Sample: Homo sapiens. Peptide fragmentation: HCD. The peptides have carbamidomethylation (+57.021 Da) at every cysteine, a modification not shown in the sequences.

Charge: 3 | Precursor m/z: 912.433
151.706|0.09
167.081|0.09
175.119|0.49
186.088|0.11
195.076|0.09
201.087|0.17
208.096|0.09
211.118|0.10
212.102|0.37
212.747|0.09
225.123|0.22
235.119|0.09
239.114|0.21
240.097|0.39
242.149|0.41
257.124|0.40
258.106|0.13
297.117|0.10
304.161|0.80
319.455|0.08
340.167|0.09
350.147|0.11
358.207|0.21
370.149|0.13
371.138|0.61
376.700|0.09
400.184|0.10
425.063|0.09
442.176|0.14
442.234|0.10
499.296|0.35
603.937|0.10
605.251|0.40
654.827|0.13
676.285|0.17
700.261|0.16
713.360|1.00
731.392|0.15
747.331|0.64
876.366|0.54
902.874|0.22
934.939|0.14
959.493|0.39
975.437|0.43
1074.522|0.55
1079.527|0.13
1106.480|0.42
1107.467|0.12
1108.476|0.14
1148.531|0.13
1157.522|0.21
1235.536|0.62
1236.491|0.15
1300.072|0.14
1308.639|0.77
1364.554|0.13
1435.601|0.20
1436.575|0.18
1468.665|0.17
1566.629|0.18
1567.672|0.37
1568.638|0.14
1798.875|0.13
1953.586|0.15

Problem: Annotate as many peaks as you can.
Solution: 175.119 y_1 +R, 304.161 y_2 +E, 605.251 y_5 +GED, 676.285 y_6 +A, 747.331 y_7 +A, 876.366 y_8 +E, 975.437 y_9 +V, 1106.480 y_10 +M, 1235.536 y_11 +E, 1364.554 y_12 +E, 1435.601 y_13 +A, 1566.629 y_14 +M, 201.087 b_2 +EA, 902.874 y_16-H2O++, 240.097 int(AGE-H2O), 258.106 int(AGE)

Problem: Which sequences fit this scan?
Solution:
1. EATKAQRKQQMAEEMVEAAGEDER [0.99]

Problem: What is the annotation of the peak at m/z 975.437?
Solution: Ion: y_9. m/z: 975.437. Corresponds to the last 9 residues (VEAAGEDER), charge 1+.